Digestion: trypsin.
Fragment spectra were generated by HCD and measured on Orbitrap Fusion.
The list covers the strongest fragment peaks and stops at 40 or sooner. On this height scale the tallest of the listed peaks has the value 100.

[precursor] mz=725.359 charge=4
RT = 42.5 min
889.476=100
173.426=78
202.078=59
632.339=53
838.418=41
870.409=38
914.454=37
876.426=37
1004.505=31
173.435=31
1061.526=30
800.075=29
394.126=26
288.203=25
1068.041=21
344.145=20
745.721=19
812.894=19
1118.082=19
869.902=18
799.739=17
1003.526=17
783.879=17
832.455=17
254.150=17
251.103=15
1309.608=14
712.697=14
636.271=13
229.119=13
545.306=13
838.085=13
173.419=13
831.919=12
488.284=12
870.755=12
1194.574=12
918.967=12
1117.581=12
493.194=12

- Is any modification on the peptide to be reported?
  Yes, it is modified: deamidation on N18.

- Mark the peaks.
  y2 at 288.203 | y4 at 488.284 | y5 at 545.306 | y6 at 632.339 | y8 at 832.455 | y9 at 889.476 | y10 at 1004.505 | y11 at 1061.526 | y19^2 at 1003.526 | y20^2 at 1068.041 | y21^2 at 1117.581 | y22^3 at 799.739 | y23^3 at 838.085 | y24^3 at 876.426 | b3-18 at 254.150 | int LD at 229.119 | int LDD at 344.145 | int DDY at 394.126 | int DDYV at 493.194 | y22^3 M+1 at 800.075 | y21^2 M+1 at 1118.082

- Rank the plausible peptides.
  GTLDDYVEGLRVFDKEGN(deam)GTVSGAELR (prob. 0.99)

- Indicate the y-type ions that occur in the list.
  y2, y4, y5, y6, y8, y9, y10, y11, y19, y20, y21, y22, y23 and y24.

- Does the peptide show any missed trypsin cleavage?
  Total missed: 2 (after R11 and K15).

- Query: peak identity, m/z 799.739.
  It is y22^3 at m/z 799.739: the last 22 residues (YVEGLRVFDKEGNGTVSGAELR), charge 3+.

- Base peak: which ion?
  That's y9 at m/z 889.476, in other words the last 9 residues (GTVSGAELR), charge 1+.